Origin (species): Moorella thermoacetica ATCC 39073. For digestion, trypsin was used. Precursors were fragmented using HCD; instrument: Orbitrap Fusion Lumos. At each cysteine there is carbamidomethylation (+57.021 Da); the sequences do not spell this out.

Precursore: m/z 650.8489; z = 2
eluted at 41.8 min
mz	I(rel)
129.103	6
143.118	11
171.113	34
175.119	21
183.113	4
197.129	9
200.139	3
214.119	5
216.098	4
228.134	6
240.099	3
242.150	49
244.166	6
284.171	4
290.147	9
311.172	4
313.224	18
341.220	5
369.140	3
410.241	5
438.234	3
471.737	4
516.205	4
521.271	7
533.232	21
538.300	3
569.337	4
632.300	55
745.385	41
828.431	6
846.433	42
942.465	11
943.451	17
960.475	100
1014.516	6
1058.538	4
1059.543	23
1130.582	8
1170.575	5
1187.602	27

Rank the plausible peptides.
IGAVNTIVNEDR
Probability: 99%

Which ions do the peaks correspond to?
  143.12 a(2)
  171.11 b(2)
  175.12 y(1)
  214.12 VN internal
  216.10 NT internal
  228.13 GAV internal
  242.15 b(3)
  290.15 y(2)
  313.22 a(4)
  341.22 b(4)
  438.23 b(5)-17
  471.74 y(8)-18^2+
  516.21 y(4)-17
  521.27 y(9)-18^2+
  533.23 y(4)
  538.30 b(6)-18
  632.30 y(5)
  745.39 y(6)
  846.43 y(7)
  942.47 y(8)-18
  943.45 y(8)-17
  960.48 y(8)
  1059.54 y(9)
  1130.58 y(10)
  1170.58 y(11)-17
  1187.60 y(11)

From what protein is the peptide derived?
Shikimate dehydrogenase (NADP(+)) (aroE, Q2RI72), residues 89 to 100; the same sequence is also encoded elsewhere (other genes: 1).

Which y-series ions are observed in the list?
y1, y2, y4, y5, y6, y7, y8, y9, y10 and y11.